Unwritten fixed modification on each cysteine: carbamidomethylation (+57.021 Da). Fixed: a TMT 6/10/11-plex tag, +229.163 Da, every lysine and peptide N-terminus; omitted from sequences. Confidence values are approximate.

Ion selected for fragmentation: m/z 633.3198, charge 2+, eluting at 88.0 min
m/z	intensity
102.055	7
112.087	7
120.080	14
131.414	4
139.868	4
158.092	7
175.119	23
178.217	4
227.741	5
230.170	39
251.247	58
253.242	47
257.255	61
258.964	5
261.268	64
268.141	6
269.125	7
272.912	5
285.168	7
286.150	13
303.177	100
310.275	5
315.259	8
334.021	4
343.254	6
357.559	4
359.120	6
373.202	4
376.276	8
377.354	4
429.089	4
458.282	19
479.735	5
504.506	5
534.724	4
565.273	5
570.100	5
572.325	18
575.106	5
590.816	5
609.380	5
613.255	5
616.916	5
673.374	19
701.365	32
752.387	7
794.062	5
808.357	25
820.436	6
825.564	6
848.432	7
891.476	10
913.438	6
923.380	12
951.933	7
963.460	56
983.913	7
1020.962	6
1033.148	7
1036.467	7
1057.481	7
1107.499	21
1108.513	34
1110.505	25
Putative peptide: IDNEFDQR
P(correct): 0.99
Molecular formula: C51[13C]4H85N14[15N]O19; Mass error: -0.0 ppm; Matched intensity: 46%; Bonds covered: 7 of 7; Protein: Dynein heavy chain 1, cytosolic (MGAL_10B028898, A0A8B6BRE7); Location: 2355-2362; Measured neutral mass: 1264.625 Da; Residues whose order the peaks leave open: none
Marked peaks: 102.055 immonium E; 112.087 immonium R-17; 120.080 immonium F; 158.092 y1-17; 175.119 y1; 230.170 intact tag; 285.168 y2-18; 286.150 y2-17; 303.177 y2; 315.259 a1; 343.254 b1; 359.120 int. DNE; 458.282 b2; 565.273 y4; 572.325 b3; 673.374 a4; 701.365 b4; 808.357 y6; 820.436 a5; 848.432 b5; 923.380 y7; 963.460 b6

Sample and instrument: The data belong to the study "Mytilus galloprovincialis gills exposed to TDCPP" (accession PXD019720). The sample material stems from Mytilus galloprovincialis. Protease: trypsin. Spectra from LTQ Orbitrap Elite.